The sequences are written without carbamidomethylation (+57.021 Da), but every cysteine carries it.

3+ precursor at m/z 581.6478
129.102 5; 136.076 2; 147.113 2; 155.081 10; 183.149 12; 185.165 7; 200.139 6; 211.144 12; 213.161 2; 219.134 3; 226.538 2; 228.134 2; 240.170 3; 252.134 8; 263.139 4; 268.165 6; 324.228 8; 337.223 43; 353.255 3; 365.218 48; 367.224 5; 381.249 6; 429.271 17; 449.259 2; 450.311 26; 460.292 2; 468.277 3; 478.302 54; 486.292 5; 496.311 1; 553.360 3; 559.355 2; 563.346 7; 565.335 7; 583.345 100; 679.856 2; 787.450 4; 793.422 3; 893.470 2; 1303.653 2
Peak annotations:
| m/z | ion |
|---|---|
| 129.102 | y1-H2O+ |
| 136.076 | immonium Y |
| 147.113 | y1+ |
| 185.165 | a2+ |
| 213.161 | b2+ |
| 1303.653 | y11+ |
Best candidate: LVNITDYDAHVLLEK, 0.60
Precursor neutral mass: 1741.922 Da

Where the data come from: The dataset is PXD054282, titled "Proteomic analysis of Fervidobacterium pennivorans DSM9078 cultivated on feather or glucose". The sample material stems from Fervidobacterium pennivorans DSM 9078. Conditions of this sample: strain: DSM 9078; genome: CP003260. Protein cleavage by trypsin. Mass spectrometer: Orbitrap Exploris 480.